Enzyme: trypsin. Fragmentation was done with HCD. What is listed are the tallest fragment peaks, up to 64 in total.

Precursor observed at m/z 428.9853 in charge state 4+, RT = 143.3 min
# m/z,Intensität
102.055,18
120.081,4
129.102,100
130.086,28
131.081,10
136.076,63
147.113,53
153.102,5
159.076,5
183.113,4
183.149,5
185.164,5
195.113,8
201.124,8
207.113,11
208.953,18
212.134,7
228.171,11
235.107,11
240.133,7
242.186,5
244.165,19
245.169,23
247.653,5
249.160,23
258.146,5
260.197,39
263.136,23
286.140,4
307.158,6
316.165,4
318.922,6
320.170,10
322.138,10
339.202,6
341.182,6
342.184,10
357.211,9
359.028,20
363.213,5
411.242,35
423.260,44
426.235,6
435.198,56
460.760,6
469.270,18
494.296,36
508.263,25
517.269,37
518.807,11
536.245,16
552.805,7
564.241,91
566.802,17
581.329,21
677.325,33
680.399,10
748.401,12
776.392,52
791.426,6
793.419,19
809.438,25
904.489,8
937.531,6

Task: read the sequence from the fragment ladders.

Precursor at m/z 428.9853 and 4+, hence neutral mass 1711.912 Da.

Here is the y series, read from the C-terminus and starting from water plus a proton (19.018):
y1 147.113: +128.095 = K
y2 260.197: +113.084 = L/I
y3 423.260: +163.063 = Y
y4 494.296: +71.036 = A
y5 581.329: +87.033 = S
y6 680.399: +99.070 = V
y7 809.438: +129.039 = E
y8 937.531: +128.093 = K
MH+ - last y ion: 775.39 = a stretch of undetermined residues

Stepping through the b ions from the N-terminus, beginning from a proton (1.007):
b2 320.170: +319.163 = a gap (could be R + Y, in either order)
b3 435.198: +115.028 = D
b4 564.241: +129.043 = E
b5 677.325: +113.084 = L/I
b6 776.392: +99.067 = V
b7 904.489: +128.097 = K

Partial sequence: [gap 319.163]DELVKEVSAYLK. Any L could be I.

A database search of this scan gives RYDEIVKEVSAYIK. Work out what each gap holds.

RY accounts for the 319.163 gap (calc. 319.164).
The whole peptide comes to 1711.914 Da, against 1711.912 measured.

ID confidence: 99%
Peak identities: 102.06 = immonium E, 129.10 = y1-H2O, 130.09 = y1-NH3, 131.08 = internal SA-CO, 136.08 = immonium Y, 147.11 = y1, 159.08 = internal SA, 207.11 = internal AY-CO, 212.13 = y3^2, 228.17 = internal VK, 235.11 = internal AY, 240.13 = internal KE-H2O, 242.19 = y2-H2O, 247.65 = y4^2, 258.15 = internal KE, 260.20 = y2, 320.17 = b2, 322.14 = internal SAY, 339.20 = internal VKE-H2O, 357.21 = internal VKE, 423.26 = y3, 435.20 = b3, 460.76 = y8-NH3^2, 469.27 = y8^2, 494.30 = y4, 508.26 = b8-H2O^2, 517.27 = b8^2, 518.81 = y9^2, 536.25 = a4, 564.24 = b4, 566.80 = b9^2, 581.33 = y5, 677.33 = b5, 680.40 = y6, 748.40 = a6, 776.39 = b6, 791.43 = y7-H2O, 809.44 = y7, 904.49 = b7, 937.53 = y8